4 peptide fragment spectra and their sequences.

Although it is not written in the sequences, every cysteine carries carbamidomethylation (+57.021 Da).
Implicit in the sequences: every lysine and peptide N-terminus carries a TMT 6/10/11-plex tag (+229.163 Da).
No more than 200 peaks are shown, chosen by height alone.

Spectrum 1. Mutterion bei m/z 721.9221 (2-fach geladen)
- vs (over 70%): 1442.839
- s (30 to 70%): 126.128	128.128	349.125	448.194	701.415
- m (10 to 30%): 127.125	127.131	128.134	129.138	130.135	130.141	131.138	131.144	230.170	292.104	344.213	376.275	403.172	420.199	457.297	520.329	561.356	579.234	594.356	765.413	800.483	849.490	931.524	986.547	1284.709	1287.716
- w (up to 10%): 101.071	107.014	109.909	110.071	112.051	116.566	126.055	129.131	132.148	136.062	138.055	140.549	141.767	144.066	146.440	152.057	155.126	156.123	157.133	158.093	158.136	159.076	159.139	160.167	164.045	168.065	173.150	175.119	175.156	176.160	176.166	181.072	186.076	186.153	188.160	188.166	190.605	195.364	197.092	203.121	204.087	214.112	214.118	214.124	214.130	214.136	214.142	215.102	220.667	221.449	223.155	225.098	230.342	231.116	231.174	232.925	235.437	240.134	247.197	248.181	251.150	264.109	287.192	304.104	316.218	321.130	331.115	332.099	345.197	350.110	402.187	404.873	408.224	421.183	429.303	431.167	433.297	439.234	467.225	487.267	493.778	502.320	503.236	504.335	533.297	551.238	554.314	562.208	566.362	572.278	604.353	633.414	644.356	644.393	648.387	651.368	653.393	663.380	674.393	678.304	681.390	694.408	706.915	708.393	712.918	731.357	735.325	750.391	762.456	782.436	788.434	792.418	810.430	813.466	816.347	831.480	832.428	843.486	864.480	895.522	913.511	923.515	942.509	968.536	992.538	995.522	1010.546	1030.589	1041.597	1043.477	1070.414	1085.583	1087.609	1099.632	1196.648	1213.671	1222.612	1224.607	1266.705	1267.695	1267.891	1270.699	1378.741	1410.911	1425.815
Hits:
#1 NLHSEISGK [very strong]
Calculated mass: 1441.8295 Da
Precursor mass error: +0.1 ppm
Bond coverage: 8 of 8
Organism: Homo sapiens
Peak labels:
* 110.07 = imm. H
* 126.13 = tag reporter
* 127.13 = tag reporter
* 127.13 = tag reporter
* 128.13 = tag reporter
* 128.13 = tag reporter
* 129.13 = tag reporter
* 129.14 = tag reporter
* 130.14 = tag reporter
* 130.14 = tag reporter
* 131.14 = tag reporter
* 131.14 = tag reporter
* 132.15 = tag reporter+i
* 230.17 = cleaved tag
* 231.17 = cleaved tag+i
* 316.22 = a1
* 344.21 = b1
* 376.28 = y1
* 429.30 = a2
* 433.30 = y2
* 457.30 = b2
* 467.23 = internal LHSE
* 493.78 = y7(2+)
* 502.32 = y3-18
* 520.33 = y3
* 566.36 = a3
* 594.36 = b3
* 633.41 = y4
* 653.39 = a4
* 663.38 = b4-18
* 681.39 = b4
* 712.92 = p-18(2+)
* 762.46 = y5
* 782.44 = a5
* 792.42 = b5-18
* 810.43 = b5
* 831.48 = y6-18
* 849.49 = y6
* 895.52 = a6
* 923.52 = b6
* 968.54 = y7-18
* 986.55 = y7
* 992.54 = b7-18
* 1010.55 = b7
* 1099.63 = y8
* 1442.84 = p

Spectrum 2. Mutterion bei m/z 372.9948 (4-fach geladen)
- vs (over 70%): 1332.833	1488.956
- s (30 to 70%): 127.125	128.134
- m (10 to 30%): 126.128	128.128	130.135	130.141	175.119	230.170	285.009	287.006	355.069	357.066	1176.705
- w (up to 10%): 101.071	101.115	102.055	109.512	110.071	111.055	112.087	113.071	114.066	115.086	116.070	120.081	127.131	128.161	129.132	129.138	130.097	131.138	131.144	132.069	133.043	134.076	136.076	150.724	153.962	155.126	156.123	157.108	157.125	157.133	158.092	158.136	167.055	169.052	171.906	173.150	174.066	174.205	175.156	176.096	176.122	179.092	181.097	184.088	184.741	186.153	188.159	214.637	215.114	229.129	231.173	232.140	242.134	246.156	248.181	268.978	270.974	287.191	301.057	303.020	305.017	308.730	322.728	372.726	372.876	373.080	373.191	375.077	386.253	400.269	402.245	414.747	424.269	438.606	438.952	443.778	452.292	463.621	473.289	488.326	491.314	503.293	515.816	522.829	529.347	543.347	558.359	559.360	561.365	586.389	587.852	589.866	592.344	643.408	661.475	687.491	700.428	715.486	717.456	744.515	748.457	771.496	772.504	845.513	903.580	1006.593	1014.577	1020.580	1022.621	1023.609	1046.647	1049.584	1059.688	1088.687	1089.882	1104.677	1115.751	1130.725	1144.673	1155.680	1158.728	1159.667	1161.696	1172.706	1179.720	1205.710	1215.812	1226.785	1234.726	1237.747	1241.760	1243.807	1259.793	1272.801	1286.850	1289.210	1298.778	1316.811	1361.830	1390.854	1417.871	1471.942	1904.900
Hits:
#1 GKQGGKAR [strong]
Calculated mass: 1487.9505 Da
Precursor mass error: -0.3 ppm
Bond coverage: 6 of 7
Peak labels:
* 101.07 = imm. Q
* 112.09 = imm. R-17
* 126.13 = tag reporter
* 127.13 = tag reporter
* 127.13 = tag reporter
* 128.13 = tag reporter
* 128.13 = tag reporter
* 129.13 = tag reporter
* 129.14 = tag reporter
* 130.14 = tag reporter
* 130.14 = tag reporter
* 131.14 = tag reporter
* 131.14 = tag reporter
* 157.11 = y1-18
* 158.09 = y1-17
* 175.12 = y1
* 176.12 = y1+i
* 229.13 = y2-17
* 230.17 = cleaved tag
* 231.17 = cleaved tag+i
* 246.16 = y2
* 287.19 = b1
* 322.73 = b2(2+)
* 414.75 = y6-17(2+)
* 438.95 = b7(3+)
* 443.78 = b5(2+)
* 586.39 = y3-17
* 643.41 = y4-17
* 700.43 = y5-17
* 717.46 = y5
* 744.52 = a3
* 772.50 = b3
* 845.51 = y6
* 1215.81 = a6
* 1226.79 = b6-17
* 1243.81 = b6
* 1488.96 = p

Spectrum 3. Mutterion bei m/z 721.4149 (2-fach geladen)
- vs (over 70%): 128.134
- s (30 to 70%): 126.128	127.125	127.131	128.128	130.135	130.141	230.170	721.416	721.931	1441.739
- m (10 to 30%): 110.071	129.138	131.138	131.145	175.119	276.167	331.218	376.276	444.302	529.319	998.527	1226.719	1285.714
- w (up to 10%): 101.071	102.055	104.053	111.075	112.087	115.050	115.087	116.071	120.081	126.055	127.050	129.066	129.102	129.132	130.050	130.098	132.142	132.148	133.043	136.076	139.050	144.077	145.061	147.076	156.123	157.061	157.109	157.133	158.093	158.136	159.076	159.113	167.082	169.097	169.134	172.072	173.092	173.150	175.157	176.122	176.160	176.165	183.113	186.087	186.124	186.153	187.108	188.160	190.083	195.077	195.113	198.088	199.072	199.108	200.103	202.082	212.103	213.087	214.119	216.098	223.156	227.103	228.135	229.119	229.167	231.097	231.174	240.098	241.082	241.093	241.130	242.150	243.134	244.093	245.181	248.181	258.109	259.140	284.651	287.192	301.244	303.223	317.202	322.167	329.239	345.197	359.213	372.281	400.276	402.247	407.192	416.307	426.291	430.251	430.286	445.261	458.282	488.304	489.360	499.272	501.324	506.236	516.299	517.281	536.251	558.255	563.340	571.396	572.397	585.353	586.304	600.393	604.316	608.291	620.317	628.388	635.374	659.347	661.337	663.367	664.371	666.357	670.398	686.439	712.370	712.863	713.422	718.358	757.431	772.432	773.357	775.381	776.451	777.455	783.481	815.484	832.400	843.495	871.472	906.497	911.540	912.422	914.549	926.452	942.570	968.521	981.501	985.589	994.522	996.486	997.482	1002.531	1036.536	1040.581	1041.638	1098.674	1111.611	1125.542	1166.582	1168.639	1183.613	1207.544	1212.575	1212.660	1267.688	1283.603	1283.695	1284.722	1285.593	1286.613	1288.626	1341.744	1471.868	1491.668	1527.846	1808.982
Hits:
#1 TLPELQEQVR [very strong]
Calculated mass: 1440.8139 Da
Precursor mass error: +0.9 ppm
Bond coverage: 8 of 9
Organism: Homo sapiens
Peak labels:
* 101.07 = imm. Q
* 102.06 = imm. E
* 112.09 = imm. R-17
* 126.13 = tag reporter
* 127.13 = tag reporter
* 127.13 = tag reporter
* 128.13 = tag reporter
* 128.13 = tag reporter
* 129.13 = tag reporter
* 129.14 = tag reporter
* 130.14 = tag reporter
* 130.14 = tag reporter
* 131.14 = tag reporter
* 131.15 = tag reporter
* 132.14 = tag reporter+i
* 132.15 = tag reporter+i
* 157.11 = y1-18
* 158.09 = y1-17
* 175.12 = y1
* 176.12 = y1+i
* 230.17 = cleaved tag
* 231.17 = cleaved tag+i
* 303.22 = a1
* 331.22 = b1
* 402.25 = y3
* 416.31 = a2
* 426.29 = b2-18
* 444.30 = b2
* 659.35 = y5
* 670.40 = b4
* 721.42 = p(2+)
* 772.43 = y6
* 783.48 = b5
* 911.54 = b6
* 981.50 = y8-17
* 998.53 = y8
* 1040.58 = b7
* 1111.61 = y9
* 1168.64 = b8

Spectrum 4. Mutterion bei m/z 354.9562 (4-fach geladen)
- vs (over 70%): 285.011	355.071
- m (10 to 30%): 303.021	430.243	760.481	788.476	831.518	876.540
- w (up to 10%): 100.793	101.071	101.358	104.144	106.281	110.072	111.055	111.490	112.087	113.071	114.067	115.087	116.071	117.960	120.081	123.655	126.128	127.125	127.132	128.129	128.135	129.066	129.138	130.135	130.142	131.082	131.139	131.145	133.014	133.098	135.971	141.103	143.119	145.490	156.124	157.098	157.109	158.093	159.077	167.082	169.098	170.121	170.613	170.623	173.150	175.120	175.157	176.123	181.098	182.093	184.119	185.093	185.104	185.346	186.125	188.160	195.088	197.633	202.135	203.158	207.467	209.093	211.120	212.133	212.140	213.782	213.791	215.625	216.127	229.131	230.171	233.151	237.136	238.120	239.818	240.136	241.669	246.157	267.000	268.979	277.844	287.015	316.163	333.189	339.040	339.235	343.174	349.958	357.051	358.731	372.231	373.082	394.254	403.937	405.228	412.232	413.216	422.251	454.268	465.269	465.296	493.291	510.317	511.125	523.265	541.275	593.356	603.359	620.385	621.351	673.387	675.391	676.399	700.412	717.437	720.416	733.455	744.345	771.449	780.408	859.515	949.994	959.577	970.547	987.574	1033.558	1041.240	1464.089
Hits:
#1 HPRPAAQPSAR [very strong]
Calculated mass: 1415.7949 Da
Precursor mass error: +0.6 ppm
Bond coverage: 9 of 10
Organism: Homo sapiens
Peak labels:
* 101.07 = imm. Q
* 110.07 = imm. H
* 112.09 = imm. R-17
* 126.13 = tag reporter
* 127.13 = tag reporter
* 127.13 = tag reporter
* 128.13 = tag reporter
* 128.14 = tag reporter
* 129.14 = tag reporter
* 130.14 = tag reporter
* 130.14 = tag reporter
* 131.14 = tag reporter
* 131.15 = tag reporter
* 157.11 = y1-18
* 158.09 = y1-17
* 175.12 = y1
* 176.12 = y1+i
* 184.12 = b1(2+)
* 207.47 = b3(3+)
* 215.63 = y4(2+)
* 216.13 = y4(2+)+i
* 229.13 = y2-17
* 230.17 = cleaved tag
* 239.82 = b4(3+)
* 240.14 = internal PAA
* 246.16 = y2
* 316.16 = y3-17
* 333.19 = y3
* 339.24 = a1
* 412.23 = y4-18
* 413.22 = y4-17
* 422.25 = internal PRPA
* 430.24 = y4
* 493.29 = internal PRPAA
* 541.28 = y5-17
* 603.36 = b3-17
* 620.39 = b3
* 621.35 = internal PRPAAQ
* 700.41 = b4-17
* 717.44 = b4
* 760.48 = a5
* 771.45 = b5-17
* 780.41 = y8-17
* 788.48 = b5
* 831.52 = a6
* 859.52 = b6
* 959.58 = a7
* 970.55 = b7-17
* 987.57 = b7
* 1033.56 = y10-17

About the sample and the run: The sample comes from Homo sapiens. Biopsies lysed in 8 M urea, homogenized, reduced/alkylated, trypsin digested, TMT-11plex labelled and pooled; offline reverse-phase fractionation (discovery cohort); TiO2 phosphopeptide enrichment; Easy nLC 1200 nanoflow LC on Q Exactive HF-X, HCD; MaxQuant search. Protein digestion was performed with trypsin. Mass spectrometer: Q Exactive HF-X. Note that fragments of known charge are reported as if singly charged.